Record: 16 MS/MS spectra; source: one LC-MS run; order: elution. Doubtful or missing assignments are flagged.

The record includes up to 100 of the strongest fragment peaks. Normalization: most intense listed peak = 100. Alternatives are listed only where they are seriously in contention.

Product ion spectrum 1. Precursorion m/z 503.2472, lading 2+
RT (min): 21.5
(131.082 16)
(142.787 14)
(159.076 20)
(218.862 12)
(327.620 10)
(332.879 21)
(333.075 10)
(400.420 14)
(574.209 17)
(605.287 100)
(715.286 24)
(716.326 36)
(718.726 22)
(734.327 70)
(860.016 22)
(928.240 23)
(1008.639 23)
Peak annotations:
m/z 605.287: y5+
m/z 734.327: y6+
m/z 716.326: y6-H2O+
m/z 159.076: b2+
m/z 131.082: a2+
Candidate: TGLETEAER (high, 90%)
Chemical formula: C40H68N12O18; Observed mass: 1004.480 Da

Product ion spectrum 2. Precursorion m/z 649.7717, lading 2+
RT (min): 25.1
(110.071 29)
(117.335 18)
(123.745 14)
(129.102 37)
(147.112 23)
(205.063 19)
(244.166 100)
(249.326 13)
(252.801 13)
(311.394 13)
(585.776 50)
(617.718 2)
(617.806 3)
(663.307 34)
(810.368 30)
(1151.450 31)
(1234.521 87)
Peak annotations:
m/z 244.166: y2+
m/z 129.102: y1-H2O+
m/z 663.307: y6+
m/z 810.368: y7+
m/z 110.071: Imm-H
m/z 147.112: y1+
m/z 205.063: b2+
Candidate: M[+15.9949]GM[+15.9949]HFTAC[+57.0215]SPK (very high, 99%)
Chemical formula: C53H83N15O17S3; Observed mass: 1297.529 Da

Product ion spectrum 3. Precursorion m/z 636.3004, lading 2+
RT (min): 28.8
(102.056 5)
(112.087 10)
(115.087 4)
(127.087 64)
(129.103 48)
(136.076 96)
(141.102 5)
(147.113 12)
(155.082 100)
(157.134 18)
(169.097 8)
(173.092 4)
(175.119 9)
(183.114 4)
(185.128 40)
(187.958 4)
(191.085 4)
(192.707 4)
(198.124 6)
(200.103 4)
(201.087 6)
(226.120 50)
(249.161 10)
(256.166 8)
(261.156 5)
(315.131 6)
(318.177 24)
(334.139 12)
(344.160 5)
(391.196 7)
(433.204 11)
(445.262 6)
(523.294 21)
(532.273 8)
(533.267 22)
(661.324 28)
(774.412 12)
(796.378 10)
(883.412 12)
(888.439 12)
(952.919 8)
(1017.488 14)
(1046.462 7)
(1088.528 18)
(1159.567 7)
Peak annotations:
m/z 155.082: b2+
m/z 136.076: Imm-Y
m/z 127.087: a2+
m/z 226.120: b3+
m/z 129.103: y1-H2O+
m/z 318.177: y3+
m/z 147.113: y1+
m/z 883.412: y8+
m/z 433.204: y4+
m/z 796.378: y7+
m/z 532.273: y5+
m/z 169.097: internal-PA
m/z 1046.462: y9+
m/z 198.124: a3+
m/z 261.156: y2+
m/z 141.102: internal-PA-CO
Candidate: GPAYSYTVDGNK (very high, 99%)
Chemical formula: C56H82N14O20; Observed mass: 1270.586 Da

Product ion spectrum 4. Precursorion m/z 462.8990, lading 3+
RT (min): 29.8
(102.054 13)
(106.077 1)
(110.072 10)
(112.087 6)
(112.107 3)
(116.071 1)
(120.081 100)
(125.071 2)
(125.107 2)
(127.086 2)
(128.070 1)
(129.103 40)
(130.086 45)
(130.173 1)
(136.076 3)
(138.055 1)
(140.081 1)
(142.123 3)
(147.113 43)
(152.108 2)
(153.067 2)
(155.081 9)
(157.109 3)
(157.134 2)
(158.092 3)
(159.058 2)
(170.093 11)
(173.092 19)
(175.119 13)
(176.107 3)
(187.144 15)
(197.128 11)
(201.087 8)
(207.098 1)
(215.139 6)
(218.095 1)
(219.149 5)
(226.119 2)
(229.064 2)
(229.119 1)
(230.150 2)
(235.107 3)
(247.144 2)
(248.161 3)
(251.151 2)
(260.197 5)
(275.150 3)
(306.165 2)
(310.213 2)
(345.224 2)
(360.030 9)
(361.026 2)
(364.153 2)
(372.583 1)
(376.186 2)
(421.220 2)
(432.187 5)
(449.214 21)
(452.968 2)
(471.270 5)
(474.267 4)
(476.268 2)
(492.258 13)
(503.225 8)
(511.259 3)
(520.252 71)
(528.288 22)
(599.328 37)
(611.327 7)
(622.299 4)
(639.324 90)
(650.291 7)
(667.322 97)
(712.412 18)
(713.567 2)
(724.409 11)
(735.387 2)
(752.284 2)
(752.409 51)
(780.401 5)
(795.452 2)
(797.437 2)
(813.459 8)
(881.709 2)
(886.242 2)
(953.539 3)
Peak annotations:
m/z 102.054: Imm-E
m/z 492.258: y9++
m/z 175.119: y1+
m/z 724.409: y6+
m/z 110.072: Imm-H
m/z 611.327: y5+
m/z 112.087: Imm-R-NH3
m/z 474.267: y4+
m/z 158.092: y1-NH3+
m/z 157.109: y1-H2O+
m/z 345.224: y3+
m/z 795.452: y7+
m/z 306.165: y5++
m/z 229.064: b2-NH3+
m/z 218.095: a2+
Candidate: NMASSTALHEAVR (high, 90%)
Chemical formula: C56H95N19O20S; Observed mass: 1385.675 Da
Apparently also in the isolation window: RYEAFIK, 2+, precursor 463.76. Ions: y1+ 147.113, y2+ 260.197, b3+ 449.214, b4+ 520.252, b5+ 667.322, b6+ 780.401

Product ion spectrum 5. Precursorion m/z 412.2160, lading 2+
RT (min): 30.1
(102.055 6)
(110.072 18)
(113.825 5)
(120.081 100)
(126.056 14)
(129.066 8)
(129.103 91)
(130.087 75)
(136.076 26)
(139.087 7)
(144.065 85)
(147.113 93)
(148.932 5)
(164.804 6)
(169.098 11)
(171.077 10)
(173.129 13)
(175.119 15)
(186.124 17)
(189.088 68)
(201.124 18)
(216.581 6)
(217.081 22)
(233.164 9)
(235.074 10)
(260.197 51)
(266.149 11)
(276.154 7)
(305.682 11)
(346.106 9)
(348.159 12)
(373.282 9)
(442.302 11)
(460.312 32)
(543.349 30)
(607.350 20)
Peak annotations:
m/z 147.113: y1+
m/z 129.103: y1-H2O+
m/z 130.087: y1-NH3+
m/z 189.088: a2+
m/z 260.197: y2+
m/z 460.312: y4+
m/z 543.349: y5-CH4SO+
m/z 217.081: b2+
m/z 607.350: y5+
m/z 201.124: internal-SL
m/z 173.129: internal-SL-CO
m/z 348.159: internal-M[+15.9949]SL
m/z 442.302: y4-H2O+
m/z 235.074: internal-M[+15.9949]S
m/z 373.282: y3+
m/z 346.106: b3-H2O+
Candidate: DTM[+15.9949]SLLK (very high, 99%)
Chemical formula: C34H62N8O13S; Observed mass: 822.417 Da

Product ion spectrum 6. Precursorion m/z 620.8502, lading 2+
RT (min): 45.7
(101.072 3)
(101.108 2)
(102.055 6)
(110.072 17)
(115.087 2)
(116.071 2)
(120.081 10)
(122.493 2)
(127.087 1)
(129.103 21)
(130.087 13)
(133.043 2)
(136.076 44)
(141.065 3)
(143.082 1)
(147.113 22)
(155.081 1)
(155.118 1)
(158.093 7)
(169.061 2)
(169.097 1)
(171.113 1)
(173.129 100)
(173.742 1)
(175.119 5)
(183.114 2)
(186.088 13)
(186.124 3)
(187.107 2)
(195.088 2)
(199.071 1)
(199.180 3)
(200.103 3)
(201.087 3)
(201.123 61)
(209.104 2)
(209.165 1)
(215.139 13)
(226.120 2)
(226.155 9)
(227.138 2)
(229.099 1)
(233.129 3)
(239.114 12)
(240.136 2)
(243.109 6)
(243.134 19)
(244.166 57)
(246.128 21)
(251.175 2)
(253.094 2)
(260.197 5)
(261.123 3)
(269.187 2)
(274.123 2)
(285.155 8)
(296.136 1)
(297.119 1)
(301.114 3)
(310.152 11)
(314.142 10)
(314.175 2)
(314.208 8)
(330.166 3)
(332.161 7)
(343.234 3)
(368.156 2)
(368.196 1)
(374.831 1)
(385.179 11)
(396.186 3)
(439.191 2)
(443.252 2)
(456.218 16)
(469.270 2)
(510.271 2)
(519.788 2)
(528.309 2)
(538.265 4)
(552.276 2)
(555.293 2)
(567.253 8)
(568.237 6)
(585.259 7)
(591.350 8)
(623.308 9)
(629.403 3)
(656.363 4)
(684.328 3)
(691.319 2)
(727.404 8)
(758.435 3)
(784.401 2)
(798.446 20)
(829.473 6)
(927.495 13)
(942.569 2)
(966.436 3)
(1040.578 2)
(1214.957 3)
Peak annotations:
m/z 173.129: a2+
m/z 201.123: b2+
m/z 244.166: y2+
m/z 147.113: y1+
m/z 129.103: y1-H2O+
m/z 798.446: y8+
m/z 243.134: internal-LE
m/z 130.087: y1-NH3+
m/z 215.139: internal-LE-CO
m/z 186.088: internal-NA
m/z 927.495: y9+
m/z 226.155: y2-H2O+
m/z 314.208: b3+
m/z 727.404: y7+
m/z 285.155: internal-NAV
m/z 158.093: internal-NA-CO
m/z 243.109: internal-QN
m/z 102.055: Imm-E
m/z 656.363: y6+
m/z 343.234: y3+
m/z 101.072: Imm-Q
m/z 201.087: internal-EA
m/z 200.103: internal-AQ
m/z 1040.578: y10+
m/z 528.309: y5+
m/z 227.138: y2-NH3+
m/z 101.108: Imm-K
m/z 183.114: b2-H2O+
m/z 115.087: internal-AA-CO
m/z 443.252: b4+
m/z 143.082: internal-AA
m/z 171.113: internal-AV
Candidate: SLLEAAQNAVPK (very high, 99%)
Chemical formula: C54H93N15O18; Observed mass: 1239.686 Da

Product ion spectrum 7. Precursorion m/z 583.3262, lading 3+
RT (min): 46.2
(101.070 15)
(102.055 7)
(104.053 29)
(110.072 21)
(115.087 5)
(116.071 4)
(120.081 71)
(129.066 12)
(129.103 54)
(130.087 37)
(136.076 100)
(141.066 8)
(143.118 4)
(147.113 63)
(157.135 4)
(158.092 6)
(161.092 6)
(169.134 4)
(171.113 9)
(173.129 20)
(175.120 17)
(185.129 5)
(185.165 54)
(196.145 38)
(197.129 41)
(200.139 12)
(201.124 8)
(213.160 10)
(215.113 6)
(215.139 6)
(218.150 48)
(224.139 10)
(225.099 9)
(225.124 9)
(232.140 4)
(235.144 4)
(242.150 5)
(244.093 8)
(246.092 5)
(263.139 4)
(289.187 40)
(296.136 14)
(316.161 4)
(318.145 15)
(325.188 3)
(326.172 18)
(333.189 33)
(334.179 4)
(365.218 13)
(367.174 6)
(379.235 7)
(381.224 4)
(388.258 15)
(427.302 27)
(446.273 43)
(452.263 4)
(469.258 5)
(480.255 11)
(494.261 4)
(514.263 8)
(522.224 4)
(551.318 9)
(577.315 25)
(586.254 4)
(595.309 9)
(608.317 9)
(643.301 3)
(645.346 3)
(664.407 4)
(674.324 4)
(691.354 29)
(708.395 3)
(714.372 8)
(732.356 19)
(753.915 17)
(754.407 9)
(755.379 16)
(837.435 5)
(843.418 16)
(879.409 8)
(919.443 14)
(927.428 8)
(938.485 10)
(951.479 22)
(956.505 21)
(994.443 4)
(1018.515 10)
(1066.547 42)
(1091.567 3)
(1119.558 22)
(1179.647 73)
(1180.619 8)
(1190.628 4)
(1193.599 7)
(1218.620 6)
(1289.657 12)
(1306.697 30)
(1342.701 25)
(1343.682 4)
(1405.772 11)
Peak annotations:
m/z 136.076: Imm-Y
m/z 1179.647: b10-H2O+
m/z 147.113: y1+
m/z 185.165: internal-VL-CO
m/z 129.103: y1-H2O+
m/z 218.150: y2+
m/z 1066.547: b9-H2O+
m/z 197.129: internal-LT-H2O
m/z 289.187: y3+
m/z 130.087: y1-NH3+
m/z 1306.697: y11+
m/z 1342.701: b11-H2O+
m/z 577.315: precursor-H2O+++
m/z 326.172: b3-NH3+
m/z 753.915: y13++
m/z 101.070: a1+
m/z 388.258: y4+
m/z 1289.657: y11-NH3+
m/z 200.139: y2-H2O+
m/z 1405.772: y12+
m/z 938.485: b8-NH3+
m/z 213.160: internal-VL
m/z 224.139: b2-H2O+
m/z 225.124: b2-NH3+
m/z 171.113: internal-VA
m/z 551.318: y5+
m/z 1180.619: b10-NH3+
m/z 514.263: internal-LRED
m/z 201.124: y2-NH3+
m/z 102.055: Imm-E
m/z 215.139: internal-LT
m/z 469.258: b8-H2O++
m/z 242.150: b2+
m/z 1343.682: b11-NH3+
m/z 334.179: internal-YVA
m/z 263.139: internal-YV
m/z 664.407: y6+
m/z 143.118: internal-VA-CO
m/z 235.144: internal-YV-CO
m/z 325.188: b3-H2O+
m/z 645.346: y11-NH3++
Candidate: QLTVLREDELYVAAK (very high, 99%)
Chemical formula: C78H130N20O25; Observed mass: 1746.957 Da

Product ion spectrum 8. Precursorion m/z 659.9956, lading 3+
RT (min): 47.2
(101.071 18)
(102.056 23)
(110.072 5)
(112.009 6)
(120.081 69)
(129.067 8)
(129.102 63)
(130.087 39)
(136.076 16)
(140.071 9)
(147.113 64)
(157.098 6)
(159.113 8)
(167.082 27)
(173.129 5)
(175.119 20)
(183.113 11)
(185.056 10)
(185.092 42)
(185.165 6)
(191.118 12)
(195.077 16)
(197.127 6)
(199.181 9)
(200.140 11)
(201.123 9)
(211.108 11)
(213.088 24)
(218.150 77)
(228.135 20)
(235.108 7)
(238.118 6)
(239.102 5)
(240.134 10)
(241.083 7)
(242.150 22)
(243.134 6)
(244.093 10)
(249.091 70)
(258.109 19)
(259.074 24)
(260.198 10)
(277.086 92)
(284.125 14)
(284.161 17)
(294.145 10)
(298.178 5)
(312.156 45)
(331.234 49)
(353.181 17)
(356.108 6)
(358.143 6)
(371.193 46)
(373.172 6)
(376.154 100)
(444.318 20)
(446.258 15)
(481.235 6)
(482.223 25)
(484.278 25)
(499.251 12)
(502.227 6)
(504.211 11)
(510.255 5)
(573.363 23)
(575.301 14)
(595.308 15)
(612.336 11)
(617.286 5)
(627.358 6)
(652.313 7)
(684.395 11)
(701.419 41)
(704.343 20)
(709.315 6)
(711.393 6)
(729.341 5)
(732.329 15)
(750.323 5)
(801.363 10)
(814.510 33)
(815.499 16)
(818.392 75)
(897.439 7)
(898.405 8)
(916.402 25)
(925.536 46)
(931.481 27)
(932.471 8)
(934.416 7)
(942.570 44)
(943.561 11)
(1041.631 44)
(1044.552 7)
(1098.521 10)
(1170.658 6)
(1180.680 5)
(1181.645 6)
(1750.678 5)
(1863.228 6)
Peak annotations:
m/z 818.392: y7+
m/z 120.081: Imm-F
m/z 147.113: y1+
m/z 129.102: y1-H2O+
m/z 331.234: y3+
m/z 130.087: y1-NH3+
m/z 931.481: y8+
m/z 916.402: b8-H2O+
m/z 102.056: a1+
m/z 704.343: y6+
m/z 732.329: b6-H2O+
m/z 446.258: y4+
m/z 575.301: y5+
m/z 801.363: y7-NH3+
m/z 240.134: b2-H2O+
m/z 260.198: y2+
m/z 1044.552: y9+
m/z 934.416: b8+
m/z 502.227: b4-H2O+
m/z 373.172: b3+
m/z 750.323: b6+
m/z 298.178: internal-PSL
Candidate: EKDFTEPSLLNEEDALK (very high, 99%)
Chemical formula: C86H136N20O33; Observed mass: 1976.965 Da
Apparently also in the isolation window: M[+15.9949]EVQLQELIAK, 2+, precursor 659.36. Ions: y2+ 218.150, b2+ 277.086, b3+ 376.154, y4+ 444.318, b4+ 504.211, y5+ 573.363, y6+ 701.419, y9+ 1041.631

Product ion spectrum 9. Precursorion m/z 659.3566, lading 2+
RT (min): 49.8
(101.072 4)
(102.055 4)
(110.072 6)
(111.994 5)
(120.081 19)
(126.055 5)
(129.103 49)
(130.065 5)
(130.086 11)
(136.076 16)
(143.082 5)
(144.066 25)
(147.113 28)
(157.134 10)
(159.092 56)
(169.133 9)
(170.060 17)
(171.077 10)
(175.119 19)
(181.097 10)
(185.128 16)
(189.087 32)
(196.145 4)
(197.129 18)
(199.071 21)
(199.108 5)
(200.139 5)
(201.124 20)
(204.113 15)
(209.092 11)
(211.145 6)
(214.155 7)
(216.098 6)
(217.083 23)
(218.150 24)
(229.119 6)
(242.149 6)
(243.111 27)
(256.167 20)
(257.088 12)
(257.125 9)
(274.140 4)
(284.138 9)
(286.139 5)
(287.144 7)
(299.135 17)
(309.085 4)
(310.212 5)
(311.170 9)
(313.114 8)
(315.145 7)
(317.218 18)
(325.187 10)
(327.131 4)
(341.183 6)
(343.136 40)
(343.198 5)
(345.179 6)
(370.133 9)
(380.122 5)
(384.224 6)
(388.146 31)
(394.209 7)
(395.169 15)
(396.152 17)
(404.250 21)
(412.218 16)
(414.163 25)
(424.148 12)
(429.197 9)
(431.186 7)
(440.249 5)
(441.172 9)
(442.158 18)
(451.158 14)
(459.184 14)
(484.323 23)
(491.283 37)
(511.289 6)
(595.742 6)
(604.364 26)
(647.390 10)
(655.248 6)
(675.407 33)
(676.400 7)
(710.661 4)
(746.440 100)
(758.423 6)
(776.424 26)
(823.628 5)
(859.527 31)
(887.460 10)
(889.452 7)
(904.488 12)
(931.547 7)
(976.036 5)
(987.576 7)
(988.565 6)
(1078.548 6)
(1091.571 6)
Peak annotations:
m/z 746.440: y8+
m/z 129.103: y1-H2O+
m/z 491.283: y5+
m/z 675.407: y7+
m/z 189.087: a2+
m/z 388.146: b4+
m/z 859.527: y9+
m/z 147.113: y1+
m/z 604.364: y6+
m/z 218.150: y2+
m/z 217.083: b2+
m/z 404.250: y4+
m/z 199.071: b2-H2O+
m/z 201.124: y2-NH3+
m/z 256.167: internal-AIA
m/z 442.158: b5-NH3+
m/z 317.218: y3+
m/z 459.184: b5+
m/z 130.086: y1-NH3+
m/z 441.172: b5-H2O+
m/z 370.133: b4-H2O+
m/z 313.114: b3-H2O+
m/z 987.576: y11+
m/z 431.186: a5+
m/z 242.149: internal-GAI
m/z 345.179: internal-SSVA
m/z 343.198: internal-AALS
m/z 200.139: y2-H2O+
m/z 274.140: internal-SSV
Candidate: DTNGAIAALSSVAK (very high, 99%)
Chemical formula: C55H96N16O21; Observed mass: 1316.699 Da

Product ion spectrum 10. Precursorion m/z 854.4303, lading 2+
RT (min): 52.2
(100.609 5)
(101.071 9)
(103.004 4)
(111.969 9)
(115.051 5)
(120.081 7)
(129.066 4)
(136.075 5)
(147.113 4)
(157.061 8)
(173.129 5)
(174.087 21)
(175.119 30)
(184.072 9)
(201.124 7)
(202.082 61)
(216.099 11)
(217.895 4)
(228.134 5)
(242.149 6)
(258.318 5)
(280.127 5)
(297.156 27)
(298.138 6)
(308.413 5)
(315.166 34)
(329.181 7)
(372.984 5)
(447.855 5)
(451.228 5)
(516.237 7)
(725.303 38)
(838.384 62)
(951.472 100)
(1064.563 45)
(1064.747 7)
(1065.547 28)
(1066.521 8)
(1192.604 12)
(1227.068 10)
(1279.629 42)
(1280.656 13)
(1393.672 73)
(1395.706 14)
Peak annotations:
m/z 951.472: y7+
m/z 1393.672: y11+
m/z 838.384: y6+
m/z 202.082: b2+
m/z 1064.563: y8+
m/z 1279.629: y10+
m/z 725.303: y5+
m/z 315.166: b3+
m/z 175.119: y1+
m/z 297.156: b3-H2O+
m/z 174.087: a2+
m/z 1192.604: y9+
m/z 216.099: internal-SQ
m/z 184.072: b2-H2O+
m/z 101.071: Imm-Q
m/z 516.237: b5+
m/z 201.124: internal-SL
m/z 120.081: Imm-F
m/z 329.181: internal-SQI
m/z 298.138: b3-NH3+
m/z 242.149: internal-QI
m/z 451.228: y3+
m/z 228.134: internal-LN
m/z 173.129: internal-SL-CO
Candidate: NSLNSQIIINC[+57.0215]FER (very high, 99%)
Chemical formula: C72H118N22O24S; Observed mass: 1706.846 Da

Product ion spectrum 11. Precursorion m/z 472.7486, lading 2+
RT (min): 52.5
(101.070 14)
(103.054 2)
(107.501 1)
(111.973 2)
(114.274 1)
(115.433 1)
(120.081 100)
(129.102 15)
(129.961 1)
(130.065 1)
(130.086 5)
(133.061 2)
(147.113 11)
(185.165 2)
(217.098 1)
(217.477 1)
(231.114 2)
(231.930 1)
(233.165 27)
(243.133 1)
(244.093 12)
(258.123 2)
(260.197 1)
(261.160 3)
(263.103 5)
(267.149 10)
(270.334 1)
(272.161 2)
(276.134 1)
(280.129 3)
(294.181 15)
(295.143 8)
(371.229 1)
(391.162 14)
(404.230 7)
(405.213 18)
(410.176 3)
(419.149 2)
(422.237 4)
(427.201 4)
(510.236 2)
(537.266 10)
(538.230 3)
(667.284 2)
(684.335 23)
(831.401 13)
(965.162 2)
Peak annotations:
m/z 120.081: Imm-F
m/z 233.165: a2+
m/z 684.335: y5+
m/z 405.213: y3-NH3+
m/z 294.181: y2+
m/z 129.102: y1-H2O+
m/z 391.162: internal-FDQ
m/z 101.070: Imm-Q
m/z 831.401: y6+
m/z 244.093: internal-DQ
m/z 147.113: y1+
m/z 267.149: internal-FF-CO
m/z 537.266: y4+
m/z 295.143: internal-FF
m/z 404.230: y3-H2O+
m/z 263.103: internal-FD
m/z 130.086: y1-NH3+
m/z 422.237: y3+
m/z 538.230: internal-FFDQ
m/z 261.160: b2+
m/z 276.134: internal-QF
Candidate: IFFDQFK (very high, 99%)
Chemical formula: C48H65N9O11; Observed mass: 943.483 Da

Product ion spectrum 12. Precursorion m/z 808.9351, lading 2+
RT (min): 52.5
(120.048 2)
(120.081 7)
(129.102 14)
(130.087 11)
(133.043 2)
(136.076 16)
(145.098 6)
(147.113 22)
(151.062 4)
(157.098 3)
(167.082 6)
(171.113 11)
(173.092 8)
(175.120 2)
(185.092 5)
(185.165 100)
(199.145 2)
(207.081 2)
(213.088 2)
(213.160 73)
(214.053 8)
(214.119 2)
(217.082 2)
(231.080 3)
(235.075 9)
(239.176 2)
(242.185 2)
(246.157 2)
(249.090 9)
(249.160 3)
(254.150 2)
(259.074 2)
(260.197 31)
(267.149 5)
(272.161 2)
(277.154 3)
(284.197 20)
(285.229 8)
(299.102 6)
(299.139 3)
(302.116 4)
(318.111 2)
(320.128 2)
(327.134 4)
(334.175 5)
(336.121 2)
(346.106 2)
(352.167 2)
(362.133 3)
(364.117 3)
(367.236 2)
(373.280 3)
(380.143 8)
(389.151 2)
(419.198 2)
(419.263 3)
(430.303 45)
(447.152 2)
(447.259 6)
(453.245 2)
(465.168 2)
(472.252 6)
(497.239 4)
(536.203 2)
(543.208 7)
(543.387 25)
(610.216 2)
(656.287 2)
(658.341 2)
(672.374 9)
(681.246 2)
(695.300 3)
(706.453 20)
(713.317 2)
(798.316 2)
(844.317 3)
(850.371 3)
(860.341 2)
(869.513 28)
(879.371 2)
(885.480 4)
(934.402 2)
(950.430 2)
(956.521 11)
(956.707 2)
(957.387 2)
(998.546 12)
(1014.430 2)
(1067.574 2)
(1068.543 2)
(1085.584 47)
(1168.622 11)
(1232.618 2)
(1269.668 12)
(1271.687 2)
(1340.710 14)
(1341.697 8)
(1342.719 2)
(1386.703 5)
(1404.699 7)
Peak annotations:
m/z 185.165: a2+
m/z 213.160: b2+
m/z 1085.584: y9+
m/z 430.303: y4+
m/z 260.197: y2+
m/z 869.513: y7+
m/z 543.387: y5+
m/z 147.113: y1+
m/z 706.453: y6+
m/z 284.197: b3+
m/z 136.076: Imm-Y
m/z 129.102: y1-H2O+
m/z 1340.710: y12-CH4SO+
m/z 1269.668: y11-CH4SO+
m/z 998.546: y8+
m/z 171.113: internal-VA
m/z 130.087: y1-NH3+
m/z 1168.622: y10-CH4SO+
m/z 249.090: internal-TM[+15.9949]
m/z 235.075: internal-M[+15.9949]S
m/z 173.092: internal-AT
m/z 380.143: internal-SEY
m/z 543.208: internal-SEYY
m/z 1404.699: y12+
m/z 145.098: internal-AT-CO
m/z 447.259: internal-YIGI
m/z 334.175: internal-YIG
m/z 1386.703: y12-H2O+
m/z 497.239: internal-YYIG
m/z 302.116: internal-ATM[+15.9949]-H2O
m/z 327.134: internal-YY
m/z 373.280: y3+
m/z 364.117: internal-M[+15.9949]SE
m/z 249.160: internal-YI-CO
m/z 299.139: internal-YY-CO
m/z 277.154: internal-YI
m/z 231.080: internal-TM[+15.9949]-H2O
m/z 362.133: internal-SEY-H2O
m/z 272.161: internal-VAT
m/z 320.128: internal-ATM[+15.9949]
m/z 318.111: internal-TM[+15.9949]S-H2O
m/z 1067.574: y9-H2O+
m/z 658.341: y11-H2O++
m/z 217.082: internal-SE
m/z 242.185: y2-H2O+
m/z 346.106: internal-M[+15.9949]SE-H2O
m/z 336.121: internal-TM[+15.9949]S
m/z 1232.618: y10+
m/z 419.198: internal-VATM[+15.9949]
m/z 207.081: internal-M[+15.9949]S-CO
m/z 465.168: internal-TM[+15.9949]SE
m/z 367.236: b4-H2O+
m/z 254.150: internal-VAT-H2O
Candidate: IVATM[+15.9949]SEYYIGIIK (very high, 99%)
Chemical formula: C75H121N15O22S; Observed mass: 1615.856 Da

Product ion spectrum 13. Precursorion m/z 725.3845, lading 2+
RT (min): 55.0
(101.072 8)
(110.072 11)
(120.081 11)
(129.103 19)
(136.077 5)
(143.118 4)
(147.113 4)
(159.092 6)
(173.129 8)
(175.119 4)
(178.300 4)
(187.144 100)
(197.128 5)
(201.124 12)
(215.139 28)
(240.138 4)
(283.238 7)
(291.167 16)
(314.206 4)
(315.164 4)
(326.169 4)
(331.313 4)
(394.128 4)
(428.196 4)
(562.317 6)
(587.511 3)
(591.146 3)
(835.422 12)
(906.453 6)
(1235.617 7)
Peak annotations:
m/z 187.144: a2+
m/z 215.139: b2+
m/z 129.103: y1-H2O+
m/z 291.167: y3+
m/z 835.422: y8+
m/z 1235.617: y12+
m/z 159.092: Imm-W
m/z 906.453: y9+
m/z 562.317: y6+
m/z 197.128: b2-H2O+
m/z 315.164: internal-AVSG
m/z 147.113: y1+
Candidate: TITDLASWTAVSGK (high, 90%)
Chemical formula: C64H104N16O22; Observed mass: 1448.754 Da

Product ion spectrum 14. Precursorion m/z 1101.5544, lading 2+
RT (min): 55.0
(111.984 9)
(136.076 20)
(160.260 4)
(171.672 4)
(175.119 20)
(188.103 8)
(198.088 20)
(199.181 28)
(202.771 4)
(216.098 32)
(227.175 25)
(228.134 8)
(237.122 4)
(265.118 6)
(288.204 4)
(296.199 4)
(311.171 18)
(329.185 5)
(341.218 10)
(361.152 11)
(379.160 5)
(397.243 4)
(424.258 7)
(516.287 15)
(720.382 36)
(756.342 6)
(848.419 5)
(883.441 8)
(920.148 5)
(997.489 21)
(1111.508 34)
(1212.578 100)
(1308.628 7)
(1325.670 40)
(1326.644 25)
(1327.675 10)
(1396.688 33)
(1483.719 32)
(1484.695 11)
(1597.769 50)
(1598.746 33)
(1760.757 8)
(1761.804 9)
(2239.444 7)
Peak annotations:
m/z 1212.578: y10+
m/z 1597.769: y14+
m/z 1325.670: y11+
m/z 720.382: y6+
m/z 1396.688: y12+
m/z 216.098: internal-NT
m/z 1483.719: y13+
m/z 199.181: a2+
m/z 227.175: b2+
m/z 997.489: y8+
m/z 136.076: Imm-Y
m/z 175.119: y1+
m/z 198.088: internal-NT-H2O
m/z 516.287: y4+
m/z 361.152: internal-NTY-H2O
m/z 341.218: b3+
m/z 883.441: y7+
m/z 188.103: internal-NT-CO
m/z 228.134: internal-LN
m/z 424.258: b4-H2O+
m/z 1308.628: y11-NH3+
m/z 265.118: internal-TY
m/z 379.160: internal-NTY
m/z 288.204: y2+
m/z 237.122: internal-TY-CO
Candidate: LLNTYNSALTNNYGFNNLR (very high, 99%)
Chemical formula: C97H148N28O31; Observed mass: 2201.094 Da

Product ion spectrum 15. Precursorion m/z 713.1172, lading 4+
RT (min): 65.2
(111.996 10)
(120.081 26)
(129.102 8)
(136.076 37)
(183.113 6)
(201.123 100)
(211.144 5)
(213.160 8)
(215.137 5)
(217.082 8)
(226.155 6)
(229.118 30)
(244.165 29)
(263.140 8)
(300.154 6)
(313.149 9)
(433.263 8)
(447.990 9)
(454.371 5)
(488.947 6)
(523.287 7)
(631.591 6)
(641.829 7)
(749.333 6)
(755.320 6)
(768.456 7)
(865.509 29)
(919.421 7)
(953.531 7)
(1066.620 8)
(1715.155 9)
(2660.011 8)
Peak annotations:
m/z 201.123: a2+
m/z 136.076: Imm-Y
m/z 229.118: b2+
m/z 244.165: y2+
m/z 865.509: y9+
m/z 120.081: Imm-F
m/z 313.149: internal-SPGA
m/z 433.263: y9++
m/z 217.082: internal-ES
m/z 213.160: internal-LV
m/z 129.102: y1-H2O+
m/z 768.456: y8+
m/z 523.287: internal-PGASPL
m/z 300.154: b3+
m/z 226.155: y2-H2O+
m/z 211.144: internal-PL
m/z 215.137: internal-TL
Candidate: DLASGKEFEESYDTLVLSPGASPLVPK (low, 60%)
Observed mass: 2848.440 Da

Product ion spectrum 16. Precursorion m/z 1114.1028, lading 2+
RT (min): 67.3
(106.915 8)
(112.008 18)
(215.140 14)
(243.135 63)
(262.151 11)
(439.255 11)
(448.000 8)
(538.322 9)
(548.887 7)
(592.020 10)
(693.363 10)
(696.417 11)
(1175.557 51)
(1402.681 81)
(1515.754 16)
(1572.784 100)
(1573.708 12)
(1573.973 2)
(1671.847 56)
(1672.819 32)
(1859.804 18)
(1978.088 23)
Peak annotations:
m/z 1572.784: y15+
m/z 1402.681: y13+
m/z 243.135: b2+
m/z 1671.847: y16+
m/z 1175.557: y11+
m/z 1515.754: y14+
m/z 215.140: a2+
m/z 439.255: b4-H2O+
m/z 262.151: y2+
m/z 538.322: b5-H2O+
Candidate: LELTVVGINIAAENLQASESR (high, 90%)
Chemical formula: C95H163N27O34; Observed mass: 2226.191 Da

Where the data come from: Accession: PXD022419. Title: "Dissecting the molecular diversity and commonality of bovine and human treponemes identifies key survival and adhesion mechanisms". Protease: trypsin. Instrument of acquisition: Q Exactive.